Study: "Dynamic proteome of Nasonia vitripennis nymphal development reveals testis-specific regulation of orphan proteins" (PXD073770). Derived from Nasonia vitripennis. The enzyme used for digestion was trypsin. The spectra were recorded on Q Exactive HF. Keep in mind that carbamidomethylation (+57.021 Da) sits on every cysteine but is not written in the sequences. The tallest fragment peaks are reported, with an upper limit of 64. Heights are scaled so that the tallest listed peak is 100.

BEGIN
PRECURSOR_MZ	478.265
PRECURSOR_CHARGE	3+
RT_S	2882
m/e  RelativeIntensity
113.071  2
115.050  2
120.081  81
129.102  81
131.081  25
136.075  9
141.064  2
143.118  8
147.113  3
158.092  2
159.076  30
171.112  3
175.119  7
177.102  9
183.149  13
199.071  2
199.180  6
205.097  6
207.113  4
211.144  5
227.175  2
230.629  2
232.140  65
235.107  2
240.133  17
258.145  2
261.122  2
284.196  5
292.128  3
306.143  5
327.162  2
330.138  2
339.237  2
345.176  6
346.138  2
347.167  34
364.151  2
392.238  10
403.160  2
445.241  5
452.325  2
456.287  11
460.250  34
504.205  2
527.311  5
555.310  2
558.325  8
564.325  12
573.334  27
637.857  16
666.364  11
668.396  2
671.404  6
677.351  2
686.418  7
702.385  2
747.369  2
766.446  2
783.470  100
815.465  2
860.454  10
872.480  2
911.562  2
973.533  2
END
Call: TGFSEKPILIDGR
Probability correct: 99%
Other candidates: none
Mods: none | Monoisotopic mass: 1431.7722 Da | Explained intensity: 79% | Bonds covered: 11 of 12 | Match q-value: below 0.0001 | Protein match: Large ribosomal subunit protein uL13 (100118263, A0A7M7LRT6) | Location: 2-14 | Protein's organism: Nasonia vitripennis | Order not shown by the fragments: S4-E5
Marked peaks:
- 175.119: y1 +R
- 232.140: y2 +G
- 347.167: y3 +D
- 460.250: y4 +I
- 230.629: y4^2+
- 573.334: y5 +L
- 686.418: y6 +I
- 783.470: y7 +P
- 392.238: y7^2+
- 911.562: y8 +K
- 456.287: y8^2+
- 564.325: y10^2+ +SE
- 637.857: y11^2+ +F
- 666.364: y12^2+ +G
- 159.076: b2 +TG
- 306.143: b3 +F
- 747.369: b7
- 860.454: b8 +I
- 973.533: b9 +L
- 158.092: y1-NH3
- 330.138: y3-NH3
- 766.446: y7-NH3
- 141.064: b2-H2O
- 504.205: b5-H2O
- 131.081: a2
- 177.102: internal GF-CO
- 183.149: internal PI-CO
- 199.180: internal IL-CO
- 205.097: internal GF
- 207.113: internal FS-CO
- 211.144: internal PI
- 227.175: internal IL
- 235.107: internal FS
- 240.133: internal EK-H2O
- 258.145: internal EK
- 292.128: internal GFS
- 339.237: internal KPI
- 345.176: internal SEK
- 346.138: internal FSE-H2O
- 364.151: internal FSE
- 452.325: internal KPIL
- 120.081: imm(F)